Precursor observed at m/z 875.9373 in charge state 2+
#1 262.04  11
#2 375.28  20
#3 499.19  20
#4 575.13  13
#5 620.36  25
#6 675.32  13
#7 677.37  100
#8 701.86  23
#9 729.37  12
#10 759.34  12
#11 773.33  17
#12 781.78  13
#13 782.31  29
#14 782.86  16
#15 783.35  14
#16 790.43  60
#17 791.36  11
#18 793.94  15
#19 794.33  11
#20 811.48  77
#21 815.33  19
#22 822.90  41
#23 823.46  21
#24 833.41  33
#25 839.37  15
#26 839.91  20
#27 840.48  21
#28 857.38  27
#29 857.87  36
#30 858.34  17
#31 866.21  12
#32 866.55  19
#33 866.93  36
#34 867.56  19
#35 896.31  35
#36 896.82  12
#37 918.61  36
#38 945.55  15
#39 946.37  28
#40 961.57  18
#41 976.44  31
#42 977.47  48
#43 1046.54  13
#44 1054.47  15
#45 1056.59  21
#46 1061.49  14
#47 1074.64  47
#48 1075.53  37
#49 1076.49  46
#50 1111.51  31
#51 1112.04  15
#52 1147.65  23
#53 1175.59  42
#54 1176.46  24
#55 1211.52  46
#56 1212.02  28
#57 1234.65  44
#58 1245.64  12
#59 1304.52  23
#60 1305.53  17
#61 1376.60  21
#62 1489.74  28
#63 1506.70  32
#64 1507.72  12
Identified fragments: 262.04 y2 +SR, 375.28 y3 +I, 620.36 y5 +NM, 677.37 y6 +G, 790.43 y7 +I, 918.61 y8 +Q, 1046.54 y9 +Q, 1147.65 y10 +T, 1234.65 y11 +S, 833.41 b9, 961.57 b10 +Q, 1074.64 b11 +I, 1245.64 b13 +GN, 1376.60 b14 +M, 1489.74 b15 +I, 773.33 y7-17, 499.19 b6-18, 815.33 b9-18, 1056.59 b11-18, 866.93 precursor-18^2+, 791.36 y7 isotope, 1075.53 b11 isotope
Candidate peptides: {"SASGTLSTQQIGNMISR": 0.99}
PTMs: none
Precursor mass error: -4.5 ppm
Backbone bonds with an ion: 10 of 16
Source protein: Uncharacterized protein (AB1Y20_012409, A0AB34IKF6)
Species: Prymnesium parvum

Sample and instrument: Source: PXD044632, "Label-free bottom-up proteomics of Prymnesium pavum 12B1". Sample organism: Prymnesium parvum. Experimental condition: strain: 12B1; material: lyophilized cell pellet; extract: tryptic peptides (urea/SDS lysate). Digest: trypsin. Recorded with CID fragmentation (instrument: Orbitrap Fusion). Fragment tolerance: 0.5 m/z.